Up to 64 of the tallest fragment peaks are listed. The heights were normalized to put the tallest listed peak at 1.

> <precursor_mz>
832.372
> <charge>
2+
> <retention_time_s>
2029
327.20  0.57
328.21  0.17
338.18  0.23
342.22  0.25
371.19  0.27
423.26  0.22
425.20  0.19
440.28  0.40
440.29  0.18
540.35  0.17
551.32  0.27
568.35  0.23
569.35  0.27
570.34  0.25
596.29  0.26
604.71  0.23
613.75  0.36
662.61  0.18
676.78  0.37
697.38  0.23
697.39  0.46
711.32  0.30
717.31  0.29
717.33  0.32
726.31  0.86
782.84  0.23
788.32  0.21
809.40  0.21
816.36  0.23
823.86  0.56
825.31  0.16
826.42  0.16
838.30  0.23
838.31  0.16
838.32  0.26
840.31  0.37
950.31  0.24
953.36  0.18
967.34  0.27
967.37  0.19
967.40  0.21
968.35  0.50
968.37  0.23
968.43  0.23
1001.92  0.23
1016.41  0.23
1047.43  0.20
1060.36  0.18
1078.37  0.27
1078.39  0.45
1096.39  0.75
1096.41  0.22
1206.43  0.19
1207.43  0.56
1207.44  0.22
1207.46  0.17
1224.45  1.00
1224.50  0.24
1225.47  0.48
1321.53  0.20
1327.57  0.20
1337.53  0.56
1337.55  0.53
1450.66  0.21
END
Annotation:
338.18	y2
838.31	y5
967.37	y6
1096.39	y7
1224.45	y8
1337.55	y9
782.84	y11^2
327.20	b3
440.29	b4
568.35	b5
697.38	b6
826.42	b7
1078.39	y7-18
1206.43	y8-18
1207.43	y8-17
717.31	y10-17^2
423.26	b4-17
551.32	b5-17
809.40	b7-17
823.86	parent-17^2
968.37	y6 13C
1207.44	y8-18 13C
Interpretation: VNIIQEEY[Phospho]QEYR
Conf.: probable
Also possible: nothing close
Formula: C70H107N18O27P
Monoisotopic mass: 1662.7291 Da
Intensity explained: 39%
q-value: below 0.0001
Source protein: DIS3-like exonuclease 1 (DIS3L, Q8TF46)
Organism: Homo sapiens
Neutral mass: 1662.729 Da
Order taken from the database: N2-I3, Y8-E10, Y11-R12

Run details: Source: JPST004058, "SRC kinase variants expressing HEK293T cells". The sample originates from Homo sapiens. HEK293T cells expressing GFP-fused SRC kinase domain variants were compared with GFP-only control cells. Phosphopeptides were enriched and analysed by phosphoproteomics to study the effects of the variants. Sample conditions: strain: HEK293T; material: cell lysate; extract: TiO2 phosphopeptide enrichment. The proteins underwent trypsin digestion.